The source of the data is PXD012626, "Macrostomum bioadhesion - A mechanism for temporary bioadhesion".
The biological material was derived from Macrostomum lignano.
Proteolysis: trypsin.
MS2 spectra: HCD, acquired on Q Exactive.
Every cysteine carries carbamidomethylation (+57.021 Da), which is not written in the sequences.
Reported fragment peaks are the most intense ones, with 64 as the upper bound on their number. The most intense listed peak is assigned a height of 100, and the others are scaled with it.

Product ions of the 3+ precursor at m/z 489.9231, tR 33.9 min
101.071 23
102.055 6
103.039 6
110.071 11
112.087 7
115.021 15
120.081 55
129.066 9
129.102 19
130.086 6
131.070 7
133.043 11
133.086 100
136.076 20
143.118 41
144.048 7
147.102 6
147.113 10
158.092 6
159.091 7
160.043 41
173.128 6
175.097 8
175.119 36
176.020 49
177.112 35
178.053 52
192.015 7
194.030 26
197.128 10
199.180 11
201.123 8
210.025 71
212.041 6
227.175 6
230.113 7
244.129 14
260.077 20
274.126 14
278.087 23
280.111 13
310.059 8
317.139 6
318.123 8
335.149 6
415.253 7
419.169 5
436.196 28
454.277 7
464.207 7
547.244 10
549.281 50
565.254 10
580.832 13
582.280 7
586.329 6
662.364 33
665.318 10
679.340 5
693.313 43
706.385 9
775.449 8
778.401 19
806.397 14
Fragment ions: 175.119 [y1]; 335.149 [y2]; 436.196 [y3]; 549.281 [y4]; 662.364 [y5]; 775.449 [y6]; 317.139 [b2]; 464.207 [b3]; 565.254 [b4]; 693.313 [b5]; 806.397 [b6]; 158.092 [y1-NH3]; 318.123 [y2-NH3]; 419.169 [y3-NH3]; 547.244 [b4-H2O]; 274.126 [b4-H2O++]; 665.318 [a5]; 778.401 [a6]; 101.071 [immonium Q]; 112.087 [immonium R-NH3]; 120.081 [immonium F]; 133.043 [immonium C(cam)]
Candidates, best first:
#1 RCFTQILLTCR [0.50]
#2 RCFTQILITCR [0.50]
Neutral mass: 1466.747 Da